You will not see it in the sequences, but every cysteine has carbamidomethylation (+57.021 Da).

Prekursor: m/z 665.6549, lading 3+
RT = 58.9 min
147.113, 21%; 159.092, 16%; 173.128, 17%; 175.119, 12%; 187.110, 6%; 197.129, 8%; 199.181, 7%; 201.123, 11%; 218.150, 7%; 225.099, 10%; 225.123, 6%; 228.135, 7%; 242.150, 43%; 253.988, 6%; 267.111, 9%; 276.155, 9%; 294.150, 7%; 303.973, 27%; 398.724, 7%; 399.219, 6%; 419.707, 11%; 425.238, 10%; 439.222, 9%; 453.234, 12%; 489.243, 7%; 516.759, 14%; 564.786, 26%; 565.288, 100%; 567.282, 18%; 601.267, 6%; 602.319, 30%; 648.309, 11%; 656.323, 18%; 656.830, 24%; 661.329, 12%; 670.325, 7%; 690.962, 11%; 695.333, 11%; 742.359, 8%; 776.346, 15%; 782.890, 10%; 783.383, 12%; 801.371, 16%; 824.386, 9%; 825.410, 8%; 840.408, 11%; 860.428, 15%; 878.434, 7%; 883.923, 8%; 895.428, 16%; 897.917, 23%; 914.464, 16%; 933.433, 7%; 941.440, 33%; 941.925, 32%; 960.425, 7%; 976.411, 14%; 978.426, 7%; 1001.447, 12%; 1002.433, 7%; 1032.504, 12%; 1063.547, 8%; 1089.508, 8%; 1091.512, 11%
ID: LSDDDRVIWAEQQYEK
Certainty: 99%
Other contenders: n/a
Chemical formula: C87H131N23O31; Monoisotopic mass: 1993.9381 Da; Matched intensity: 27%; Backbone bonds with an ion: 13 of 15; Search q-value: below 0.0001; Species: Bos taurus; Precursor neutral mass: 1993.943 Da
Peak annotations: [(147.113, "y1"), (159.092, "immonium W"), (173.128, "a2"), (201.123, "b2"), (276.155, "y2"), (439.222, "y3"), (567.282, "y4"), (695.333, "y5"), (782.890, "y12^2"), (801.371, "b7"), (824.386, "y6"), (840.408, "y13^2"), (895.428, "y7"), (897.917, "y14^2"), (914.464, "b8"), (941.440, "y15^2")]

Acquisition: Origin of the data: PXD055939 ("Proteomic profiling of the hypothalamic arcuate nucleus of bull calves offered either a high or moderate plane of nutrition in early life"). The sample was taken from Bos taurus. The sample: material: hypothalamic arcuate nucleus. Protease: trypsin. Fragmentation by HCD; spectra measured on Q Exactive HF.